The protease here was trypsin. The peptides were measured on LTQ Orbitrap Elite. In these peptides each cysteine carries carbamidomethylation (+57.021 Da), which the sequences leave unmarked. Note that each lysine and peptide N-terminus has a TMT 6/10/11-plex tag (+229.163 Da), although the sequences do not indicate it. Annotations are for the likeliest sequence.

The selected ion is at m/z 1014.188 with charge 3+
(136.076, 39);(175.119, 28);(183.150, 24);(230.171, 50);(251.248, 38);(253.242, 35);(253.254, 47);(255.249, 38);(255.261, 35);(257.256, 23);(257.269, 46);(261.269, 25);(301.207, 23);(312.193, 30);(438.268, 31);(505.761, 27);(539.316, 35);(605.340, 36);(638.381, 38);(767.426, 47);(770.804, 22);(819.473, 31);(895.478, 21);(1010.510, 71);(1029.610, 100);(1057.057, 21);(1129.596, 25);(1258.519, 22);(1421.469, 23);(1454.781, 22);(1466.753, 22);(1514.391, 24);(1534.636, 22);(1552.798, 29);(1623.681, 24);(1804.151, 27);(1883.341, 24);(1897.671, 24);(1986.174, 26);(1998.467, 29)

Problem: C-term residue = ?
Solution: R (arginine).

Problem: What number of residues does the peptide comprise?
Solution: 25 amino acid residues.

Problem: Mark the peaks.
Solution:
m/z 175.12: y1 +R
m/z 605.34: y5
m/z 819.47: y7 +TL
m/z 1029.61: y9 +PI
m/z 1552.80: y14
m/z 301.21: b1 +A
m/z 438.27: b2 +H
m/z 539.32: b3 +T
m/z 638.38: b4 +V
m/z 767.43: b5 +E
m/z 895.48: b6 +Q
m/z 1010.51: b7 +D
m/z 505.76: b7++
m/z 312.19: internal-PIT
m/z 136.08: Y immonium
m/z 230.17: cleaved tag

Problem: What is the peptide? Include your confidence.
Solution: AHTVEQDLYTTSDYSAPITLGPYIR
Conf.: confident
Close rivals: nothing close

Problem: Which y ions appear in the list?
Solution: y1, y5, y7, y9 and y14.